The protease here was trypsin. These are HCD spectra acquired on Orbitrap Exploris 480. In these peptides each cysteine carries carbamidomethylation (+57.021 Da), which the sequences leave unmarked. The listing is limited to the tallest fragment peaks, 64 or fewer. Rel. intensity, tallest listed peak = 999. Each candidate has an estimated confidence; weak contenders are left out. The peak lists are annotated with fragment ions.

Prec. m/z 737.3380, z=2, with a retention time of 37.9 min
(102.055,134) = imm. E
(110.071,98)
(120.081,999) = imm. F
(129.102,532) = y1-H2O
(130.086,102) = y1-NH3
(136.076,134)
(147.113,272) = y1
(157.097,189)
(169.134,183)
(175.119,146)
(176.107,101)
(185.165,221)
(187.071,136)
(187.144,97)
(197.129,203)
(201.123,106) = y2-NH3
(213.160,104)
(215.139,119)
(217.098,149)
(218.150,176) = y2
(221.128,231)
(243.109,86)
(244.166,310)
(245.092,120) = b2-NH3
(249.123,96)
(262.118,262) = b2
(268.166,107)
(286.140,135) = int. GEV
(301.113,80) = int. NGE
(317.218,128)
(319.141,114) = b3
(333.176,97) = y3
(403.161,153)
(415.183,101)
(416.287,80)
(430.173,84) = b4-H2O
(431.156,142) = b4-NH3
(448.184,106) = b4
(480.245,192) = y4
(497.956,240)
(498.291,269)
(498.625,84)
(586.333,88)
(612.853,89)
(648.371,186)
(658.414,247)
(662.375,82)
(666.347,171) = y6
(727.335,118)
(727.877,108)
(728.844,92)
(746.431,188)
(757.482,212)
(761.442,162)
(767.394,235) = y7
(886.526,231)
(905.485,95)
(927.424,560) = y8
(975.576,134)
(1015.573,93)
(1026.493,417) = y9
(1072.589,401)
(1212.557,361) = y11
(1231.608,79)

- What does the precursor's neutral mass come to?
  1472.661 Da, calculated as (m/z − 1.00728) × 2.

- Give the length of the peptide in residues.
  The peptide is 13 residues long.

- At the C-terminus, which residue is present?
  Lysine (K).

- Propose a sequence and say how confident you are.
  1. FNGEVCTSVFDAK 0.99